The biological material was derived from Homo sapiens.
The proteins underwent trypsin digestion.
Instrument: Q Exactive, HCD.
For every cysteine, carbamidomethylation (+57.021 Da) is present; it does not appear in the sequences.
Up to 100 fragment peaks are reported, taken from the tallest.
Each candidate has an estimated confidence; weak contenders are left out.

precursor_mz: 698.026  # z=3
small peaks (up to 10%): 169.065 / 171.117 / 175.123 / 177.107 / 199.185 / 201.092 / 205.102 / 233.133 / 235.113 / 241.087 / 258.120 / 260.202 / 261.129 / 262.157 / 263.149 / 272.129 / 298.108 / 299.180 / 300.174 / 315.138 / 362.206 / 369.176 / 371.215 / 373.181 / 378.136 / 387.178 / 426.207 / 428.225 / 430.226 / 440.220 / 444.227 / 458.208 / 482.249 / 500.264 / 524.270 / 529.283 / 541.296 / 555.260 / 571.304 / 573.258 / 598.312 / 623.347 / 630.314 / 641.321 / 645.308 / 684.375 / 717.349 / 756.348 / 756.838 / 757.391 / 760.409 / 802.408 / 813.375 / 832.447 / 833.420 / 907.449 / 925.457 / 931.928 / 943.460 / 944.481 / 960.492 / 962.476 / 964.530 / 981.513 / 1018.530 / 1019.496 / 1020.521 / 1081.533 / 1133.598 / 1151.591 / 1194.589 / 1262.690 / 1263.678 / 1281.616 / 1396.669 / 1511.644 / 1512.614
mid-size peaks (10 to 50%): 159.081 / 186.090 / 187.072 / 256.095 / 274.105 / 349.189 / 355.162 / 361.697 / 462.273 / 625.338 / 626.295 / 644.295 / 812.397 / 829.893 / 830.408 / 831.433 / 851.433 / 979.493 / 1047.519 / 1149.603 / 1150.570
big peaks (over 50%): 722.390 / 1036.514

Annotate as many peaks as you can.
159.081 (a2), 169.065 (b2-18), 175.123 (y1), 186.090 (int GQ), 187.072 (b2), 256.095 (b3-18), 262.157 (y2), 272.129 (int AEA), 274.105 (b3), 300.174 (int WL), 349.189 (y3), 355.162 (b4-18), 361.697 (y6(2+)), 373.181 (b4), 426.207 (b5-18), 458.208 (int AEAW), 462.273 (y4), 573.258 (b6), 625.338 (y5), 644.295 (b7), 722.390 (y6), 760.409 (y13(2+)), 833.420 (y7-18), 851.433 (y7), 925.457 (b9-18), 943.460 (b9), 944.481 (y17-18(2+)), 962.476 (y8-17), 979.493 (y8), 1019.496 (y9-17), 1036.514 (y9), 1149.603 (y10), 1262.690 (y11)

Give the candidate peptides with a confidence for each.
  DASVAEAWLLGQEPYLSSR	very strong